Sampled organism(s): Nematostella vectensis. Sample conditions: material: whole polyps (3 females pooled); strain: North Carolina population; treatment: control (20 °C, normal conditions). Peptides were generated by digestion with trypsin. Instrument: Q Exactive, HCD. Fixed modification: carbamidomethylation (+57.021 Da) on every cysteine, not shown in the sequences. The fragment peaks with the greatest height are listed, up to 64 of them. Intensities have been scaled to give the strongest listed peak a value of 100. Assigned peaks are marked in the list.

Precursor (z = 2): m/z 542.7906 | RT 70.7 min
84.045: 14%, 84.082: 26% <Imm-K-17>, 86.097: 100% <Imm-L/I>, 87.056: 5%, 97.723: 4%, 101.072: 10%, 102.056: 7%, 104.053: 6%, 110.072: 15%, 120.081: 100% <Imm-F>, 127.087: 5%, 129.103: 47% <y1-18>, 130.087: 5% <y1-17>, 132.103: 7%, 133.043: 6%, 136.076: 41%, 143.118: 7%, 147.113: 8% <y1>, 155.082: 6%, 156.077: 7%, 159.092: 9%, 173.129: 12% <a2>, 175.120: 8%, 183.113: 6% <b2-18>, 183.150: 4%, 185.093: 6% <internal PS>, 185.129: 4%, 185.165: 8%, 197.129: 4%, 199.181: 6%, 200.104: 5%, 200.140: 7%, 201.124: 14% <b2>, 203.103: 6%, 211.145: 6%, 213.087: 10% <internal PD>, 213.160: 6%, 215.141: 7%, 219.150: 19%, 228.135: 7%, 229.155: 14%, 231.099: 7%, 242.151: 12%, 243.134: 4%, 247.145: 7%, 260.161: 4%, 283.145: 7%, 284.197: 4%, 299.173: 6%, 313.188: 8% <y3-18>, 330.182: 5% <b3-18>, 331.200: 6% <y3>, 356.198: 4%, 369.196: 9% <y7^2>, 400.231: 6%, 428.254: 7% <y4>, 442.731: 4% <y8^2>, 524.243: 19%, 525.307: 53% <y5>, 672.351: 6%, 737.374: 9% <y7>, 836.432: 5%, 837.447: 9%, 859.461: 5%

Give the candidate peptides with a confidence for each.
LSFPDPPPSK
Reliability: 0.99

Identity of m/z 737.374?
m/z 737.374 represents y7, namely the last 7 residues (PDPPPSK), charge 1+.

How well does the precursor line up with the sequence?
Calculation gives m/z 542.7873, hence an error of +6.1 ppm.

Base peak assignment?
Ion: Imm-F. m/z: 120.081. Corresponds to the immonium ion of phenylalanine.